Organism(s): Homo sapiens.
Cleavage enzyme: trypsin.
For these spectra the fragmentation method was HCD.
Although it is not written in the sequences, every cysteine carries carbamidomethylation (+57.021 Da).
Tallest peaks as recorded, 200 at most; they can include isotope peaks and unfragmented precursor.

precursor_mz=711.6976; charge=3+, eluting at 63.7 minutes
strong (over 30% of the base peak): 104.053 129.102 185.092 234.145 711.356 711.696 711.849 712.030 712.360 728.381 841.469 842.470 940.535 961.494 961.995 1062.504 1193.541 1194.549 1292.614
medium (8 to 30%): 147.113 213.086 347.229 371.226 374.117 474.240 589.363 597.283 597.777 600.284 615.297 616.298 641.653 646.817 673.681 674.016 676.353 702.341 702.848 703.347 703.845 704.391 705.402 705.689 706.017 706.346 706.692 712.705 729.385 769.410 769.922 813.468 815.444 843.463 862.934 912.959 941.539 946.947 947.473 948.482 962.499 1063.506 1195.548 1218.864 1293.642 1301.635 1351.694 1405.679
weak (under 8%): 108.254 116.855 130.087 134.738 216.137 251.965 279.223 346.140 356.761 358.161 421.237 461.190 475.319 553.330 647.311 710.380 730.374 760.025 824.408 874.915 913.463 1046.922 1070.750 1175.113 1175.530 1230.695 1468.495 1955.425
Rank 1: KLEDEILVMDDQN[+0.9840]NKLSK
Reliability: very likely
Could also be: KLEDEILVMDDQNN[+0.9840]KLSK [long shot]
Modifications: deamidation on N13
Monoisotopic mass: 2132.0671 Da
Share of listed intensity explained: 66%
Bond coverage: 15 of 17
Observed mass: 2132.071 Da
Order taken from the database: K1-E3
Labelled peaks for the first candidate: 147.113 y1; 234.145 y2; 347.229 y3; 475.319 y4; 589.363 y5; 704.391 y6; 947.473 y8; 474.240 y8 2+; 1062.504 y9; 1193.541 y10; 597.283 y10 2+; 1292.614 y11; 646.817 y11 2+; 1405.679 y12; 824.408 y14 2+; 371.226 b3; 615.297 b5; 728.381 b6; 841.469 b7; 421.237 b7 2+; 940.535 b8; 1301.635 b11; 129.102 y1-H2O; 130.087 y1-NH3; 216.137 y2-H2O; 1175.530 y10-H2O; 813.468 a7; 705.689 p-H2O 3+; 711.696 p 3+; 346.140 internal VMD; 358.161 internal LED; 374.117 internal EDE; 104.053 imm(M); 616.298 b5 iso1; 706.017 p-H2O 3+ iso1; 706.346 p-H2O 3+ iso2; 712.030 p 3+ iso1; 712.360 p 3+ iso2; 729.385 b6 iso1; 842.470 b7 iso1; 941.539 b8 iso1; 948.482 y8 iso1; 1063.506 y9 iso1; 1194.549 y10 iso1; 1195.548 y10 iso2